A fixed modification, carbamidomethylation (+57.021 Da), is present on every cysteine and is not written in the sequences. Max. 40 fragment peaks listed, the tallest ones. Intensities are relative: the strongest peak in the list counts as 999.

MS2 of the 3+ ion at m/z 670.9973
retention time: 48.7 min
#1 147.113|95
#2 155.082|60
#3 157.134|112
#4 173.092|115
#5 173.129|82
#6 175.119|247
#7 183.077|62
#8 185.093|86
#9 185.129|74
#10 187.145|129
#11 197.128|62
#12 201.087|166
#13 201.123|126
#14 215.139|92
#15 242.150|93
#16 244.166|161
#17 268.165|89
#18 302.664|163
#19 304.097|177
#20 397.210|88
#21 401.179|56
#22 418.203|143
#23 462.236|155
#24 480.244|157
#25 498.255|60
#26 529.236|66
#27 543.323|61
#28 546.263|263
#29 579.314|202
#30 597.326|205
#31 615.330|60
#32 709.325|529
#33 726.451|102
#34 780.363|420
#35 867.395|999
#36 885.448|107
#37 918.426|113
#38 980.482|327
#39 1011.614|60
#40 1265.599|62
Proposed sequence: EALTTVMGDILSAYQNER (prob. 99%)
Mods: none; Formula: C85H139N23O31S; Monoisotopic mass: 2009.9728 Da; Error: -1.4 ppm; From protein: Protein transport protein Sec24B (EmuJ_000818400, A0A068Y7W0)
Peak assignments:
mz,ion
157.134,int. AL-CO
173.092,a2
173.129,int. TV-CO
175.119,y1
183.077,b2-H2O
185.129,int. AL
187.145,int. LT-CO
197.128,int. LT-H2O
201.087,b2
201.123,int. TV
215.139,int. LT
304.097,int. MGD
397.210,b4-H2O
401.179,y3-NH3
418.203,y3
498.255,b5-H2O
529.236,y4-NH3
546.263,y4
597.326,b6-H2O
615.330,b6
709.325,y5
780.363,y6
867.395,y7
918.426,b9
980.482,y8
1265.599,y11

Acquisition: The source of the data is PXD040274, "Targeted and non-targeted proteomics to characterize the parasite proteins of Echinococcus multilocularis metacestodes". Sample source (organism): Echinococcus multilocularis. Sample conditions: material: metacestode vesicle tissue; method: nanoLC C18, Q Exactive, data-dependent label-free. Digestion was done with trypsin. The data were collected using HCD fragmentation.